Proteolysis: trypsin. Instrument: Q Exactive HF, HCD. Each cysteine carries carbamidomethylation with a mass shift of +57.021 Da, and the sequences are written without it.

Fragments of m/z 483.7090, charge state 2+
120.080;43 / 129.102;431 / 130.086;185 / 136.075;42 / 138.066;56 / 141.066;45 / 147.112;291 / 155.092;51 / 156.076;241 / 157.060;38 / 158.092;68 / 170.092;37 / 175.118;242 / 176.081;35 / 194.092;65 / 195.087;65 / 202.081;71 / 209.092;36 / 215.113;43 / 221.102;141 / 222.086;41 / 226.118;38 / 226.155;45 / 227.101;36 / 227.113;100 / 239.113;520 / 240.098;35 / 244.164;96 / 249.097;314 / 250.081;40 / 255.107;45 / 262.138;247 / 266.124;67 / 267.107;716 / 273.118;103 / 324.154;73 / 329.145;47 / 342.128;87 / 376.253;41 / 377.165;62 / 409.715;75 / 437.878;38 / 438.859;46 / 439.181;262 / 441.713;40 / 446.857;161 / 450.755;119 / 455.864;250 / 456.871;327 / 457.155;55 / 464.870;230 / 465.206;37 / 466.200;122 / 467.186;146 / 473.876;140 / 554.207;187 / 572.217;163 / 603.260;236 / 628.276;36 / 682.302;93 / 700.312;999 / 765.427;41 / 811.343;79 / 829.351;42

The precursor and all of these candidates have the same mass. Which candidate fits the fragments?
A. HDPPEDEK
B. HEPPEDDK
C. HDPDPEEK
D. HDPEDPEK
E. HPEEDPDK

B, i.e. HEPPEDDK. Series b and y, matched ions: 2 for A, 7 for B, 2 for C, 3 for D and 4 for E.

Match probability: 99%
Assigned peaks:
y6+	700.312
b2+	267.107
a2+	239.113
y1-H2O+	129.102
b2-H2O+	249.097
y1+	147.112
int. PPED	439.181
y2+	262.138
y5+	603.260
int. PPEDD	554.207
y1-NH3+	130.086
y6-H2O+	682.302
int. PED	342.128
y7-H2O+	811.343
int. EPP	324.154
y3+	377.165
int. PEDD	457.155
y7+	829.351
int. EP	227.101
int. EP-H2O	209.092